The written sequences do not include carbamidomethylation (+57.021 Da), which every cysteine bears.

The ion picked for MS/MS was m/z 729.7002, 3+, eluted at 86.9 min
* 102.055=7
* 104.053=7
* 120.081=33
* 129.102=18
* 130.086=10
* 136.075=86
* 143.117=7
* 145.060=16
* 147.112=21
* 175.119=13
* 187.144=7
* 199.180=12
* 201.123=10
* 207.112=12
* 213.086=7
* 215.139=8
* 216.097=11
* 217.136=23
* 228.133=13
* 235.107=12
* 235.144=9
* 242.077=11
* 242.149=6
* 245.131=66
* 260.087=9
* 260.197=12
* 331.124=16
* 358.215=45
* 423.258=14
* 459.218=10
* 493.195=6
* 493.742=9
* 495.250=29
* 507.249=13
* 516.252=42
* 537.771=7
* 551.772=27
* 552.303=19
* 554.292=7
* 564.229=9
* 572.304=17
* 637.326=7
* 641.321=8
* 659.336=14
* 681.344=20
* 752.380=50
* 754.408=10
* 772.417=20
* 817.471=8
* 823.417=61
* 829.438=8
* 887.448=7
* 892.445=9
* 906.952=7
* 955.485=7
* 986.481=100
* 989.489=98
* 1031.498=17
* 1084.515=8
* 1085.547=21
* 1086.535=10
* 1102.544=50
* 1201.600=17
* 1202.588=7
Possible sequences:
#1 SGADKISIGSDAVYAAEEYLK (confident)
Modifications: none
Elemental formula: C96H151N23O35
Theoretical neutral mass: 2186.0743 Da
Intensity explained: 64%
Bond coverage: 18 of 20
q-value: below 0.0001
Protein match: Imidazole glycerol phosphate synthase hisHF (AXG93_2175s1650, A0A176W7H7)
Position in protein: 406-426
Species: Marchantia polymorpha
Observed mass: 2186.079 Da
Ions assigned: 147.112 = y1 | 260.197 = y2 | 423.258 = y3 | 552.303 = y4 | 681.344 = y5 | 752.380 = y6 | 823.417 = y7 | 986.481 = y8 | 493.742 = y8++ | 1085.547 = y9 | 145.060 = b2 | 216.097 = b3 | 331.124 = b4 | 459.218 = b5 | 572.304 = b6 | 659.336 = b7 | 772.417 = b8 | 829.438 = b9 | 1031.498 = b11 | 516.252 = b11++ | 1102.544 = b12 | 551.772 = b12++ | 1201.600 = b13 | 129.102 = y1-H2O | 130.086 = y1-NH3 | 554.292 = b6-H2O | 641.321 = b7-H2O | 754.408 = b8-H2O | 507.249 = b11-H2O++ | 1084.515 = b12-H2O | 201.123 = internal-IS | 207.112 = internal-YA-CO | 235.107 = internal-YA | 242.077 = internal-GSD-H2O | 260.087 = internal-GSD | 493.195 = internal-AEEY | 102.055 = imm E | 136.075 = imm Y

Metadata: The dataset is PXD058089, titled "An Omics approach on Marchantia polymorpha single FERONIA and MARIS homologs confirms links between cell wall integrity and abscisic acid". Source species: Marchantia polymorpha. The digestion used trypsin. Instrument: Q Exactive Plus; fragmentation: HCD.